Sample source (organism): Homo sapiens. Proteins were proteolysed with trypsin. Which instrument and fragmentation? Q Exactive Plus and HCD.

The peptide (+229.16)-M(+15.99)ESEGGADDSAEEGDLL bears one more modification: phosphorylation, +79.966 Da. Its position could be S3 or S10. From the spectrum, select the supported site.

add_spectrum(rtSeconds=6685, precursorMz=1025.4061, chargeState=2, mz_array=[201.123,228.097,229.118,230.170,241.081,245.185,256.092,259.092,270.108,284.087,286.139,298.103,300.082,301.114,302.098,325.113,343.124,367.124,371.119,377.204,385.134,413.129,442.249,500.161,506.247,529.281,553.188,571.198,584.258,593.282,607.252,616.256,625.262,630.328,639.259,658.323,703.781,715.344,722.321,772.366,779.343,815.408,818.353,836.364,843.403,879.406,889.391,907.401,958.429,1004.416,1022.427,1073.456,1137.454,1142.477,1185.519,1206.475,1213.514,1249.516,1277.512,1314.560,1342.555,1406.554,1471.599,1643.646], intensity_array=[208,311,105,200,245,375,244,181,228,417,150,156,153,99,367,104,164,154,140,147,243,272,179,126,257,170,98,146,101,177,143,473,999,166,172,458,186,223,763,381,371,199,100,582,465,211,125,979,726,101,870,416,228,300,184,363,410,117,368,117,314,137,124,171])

b4 at 722.321, b7 at 907.401 and b8 at 1022.427 can be matched with the modification on S10, but not with it on S3. Answer: S10 ((+229.16)-M(+15.99)ESEGGADDS(+79.97)AEEGDLL).

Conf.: 99%
Peak annotations: 230.170 is whole tag; 245.185 is y2; 286.139 is internal GDL; 301.114 is internal GGAD; 302.098 is internal ADD; 377.204 is b1; 442.249 is b2-CH4SO; 506.247 is b2; 529.281 is b3-CH4SO; 593.282 is b3; 658.323 is b4-CH4SO; 715.344 is b5-CH4SO; 722.321 is b4; 772.366 is b6-CH4SO; 779.343 is b5; 818.353 is b6-H2O; 836.364 is b6; 843.403 is b7-CH4SO; 879.406 is a7; 889.391 is b7-H2O; 907.401 is b7; 958.429 is b8-CH4SO; 1004.416 is b8-H2O; 1022.427 is b8; 1073.456 is b9-CH4SO; 1137.454 is b9; 1206.475 is b10-H3PO4; 1277.512 is b11-H3PO4; 1406.554 is b12-H3PO4